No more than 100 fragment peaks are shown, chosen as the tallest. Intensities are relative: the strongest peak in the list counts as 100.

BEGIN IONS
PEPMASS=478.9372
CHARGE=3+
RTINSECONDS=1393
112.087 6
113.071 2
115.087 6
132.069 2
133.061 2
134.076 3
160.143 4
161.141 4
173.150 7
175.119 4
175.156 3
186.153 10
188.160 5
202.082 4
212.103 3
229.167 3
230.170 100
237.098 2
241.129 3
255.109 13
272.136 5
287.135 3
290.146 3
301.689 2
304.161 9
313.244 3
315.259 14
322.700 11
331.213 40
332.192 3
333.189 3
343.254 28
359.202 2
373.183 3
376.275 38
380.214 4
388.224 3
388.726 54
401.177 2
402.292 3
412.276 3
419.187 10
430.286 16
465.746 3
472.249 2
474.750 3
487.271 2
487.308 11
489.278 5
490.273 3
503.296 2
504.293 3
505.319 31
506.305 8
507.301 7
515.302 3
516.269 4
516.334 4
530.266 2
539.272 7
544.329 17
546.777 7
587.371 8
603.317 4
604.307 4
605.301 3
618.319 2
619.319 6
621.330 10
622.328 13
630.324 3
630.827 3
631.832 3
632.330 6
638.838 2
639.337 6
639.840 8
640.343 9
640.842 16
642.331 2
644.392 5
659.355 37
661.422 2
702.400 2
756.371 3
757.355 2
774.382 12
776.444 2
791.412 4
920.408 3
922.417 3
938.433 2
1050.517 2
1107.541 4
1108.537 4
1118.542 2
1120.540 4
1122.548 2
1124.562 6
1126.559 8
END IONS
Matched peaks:
y1 +K(tmt) 376.275
y2 +E 505.319
y3 +R 661.422
y3++ 331.213
y4 +D 776.444
y4++ 388.726
y7++ +SND 546.777
b1 +(tmt)-L 343.254
b2 +S 430.286
b3 +N 544.329
b4 +D 659.355
b5 +D 774.382
b6++ +R 465.746
b7++ +E 530.266
y2-H2O 487.308
y3-NH3 644.392
y3-NH3++ 322.700
y4-NH3++ 380.214
b2-H2O 412.276
b4-NH3 642.331
b5-H2O 756.371
b5-NH3 757.355
a1 315.259
a2 402.292
a3 516.334
internal SN 202.082
internal DR 272.136
internal DRE 401.177
imm(R-NH3) 112.087
tag ion 230.170
Suggested sequence: (tmt)-LSNDDREK(tmt)
Certainty: 0.99
Elemental formula: C54[13C]8H105N15[15N]2O21
Monoisotopic mass: 1433.7880 Da
Precursor error: +1.2 ppm
Share of listed intensity explained: 59%
Backbone bonds with an ion: 7 of 7
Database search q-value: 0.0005
Organism: Pisum sativum
Observed mass: 1433.790 Da

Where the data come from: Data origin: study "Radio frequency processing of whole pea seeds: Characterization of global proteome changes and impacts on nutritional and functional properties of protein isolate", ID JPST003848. The sample material stems from Lathyrus oleraceus subsp. oleraceus. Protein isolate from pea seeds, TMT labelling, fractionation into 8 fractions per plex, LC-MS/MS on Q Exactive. The digesting enzyme was trypsin. How were the spectra acquired? On Q Exactive, using HCD.